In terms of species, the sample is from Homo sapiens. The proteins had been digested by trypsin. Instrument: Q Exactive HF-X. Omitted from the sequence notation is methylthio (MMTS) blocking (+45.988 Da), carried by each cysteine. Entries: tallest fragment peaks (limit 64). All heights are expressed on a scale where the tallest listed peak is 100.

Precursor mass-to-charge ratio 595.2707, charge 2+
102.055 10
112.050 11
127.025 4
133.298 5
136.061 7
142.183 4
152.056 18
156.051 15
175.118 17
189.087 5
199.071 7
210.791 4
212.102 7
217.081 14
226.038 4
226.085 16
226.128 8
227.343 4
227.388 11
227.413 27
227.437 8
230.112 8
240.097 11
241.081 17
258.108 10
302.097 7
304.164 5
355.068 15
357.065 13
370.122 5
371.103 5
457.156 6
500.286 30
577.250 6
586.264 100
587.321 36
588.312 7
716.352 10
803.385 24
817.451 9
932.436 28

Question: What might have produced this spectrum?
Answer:
- QEESESPVER (confidence 0.99)

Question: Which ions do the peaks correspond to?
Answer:
175.118: y1 +R
304.164: y2 +E
500.286: y4 +PV
587.321: y5 +S
716.352: y6 +E
803.385: y7 +S
932.436: y8 +E
258.108: b2 +QE
240.097: b2-H2O
241.081: b2-NH3
370.122: b3-NH3
457.156: b4-NH3
230.112: a2
586.264: p-H2O++
189.087: int(ES-CO)
199.071: int(ES-H2O)
217.081: int(ES)
102.055: imm(E)

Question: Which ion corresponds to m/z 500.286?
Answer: The ion at m/z 500.286 is y4, corresponding to the last 4 residues (PVER), charge 1+.

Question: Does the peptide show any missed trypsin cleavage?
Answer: None present.

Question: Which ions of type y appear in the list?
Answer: y1, y2, y4, y5, y6, y7 and y8.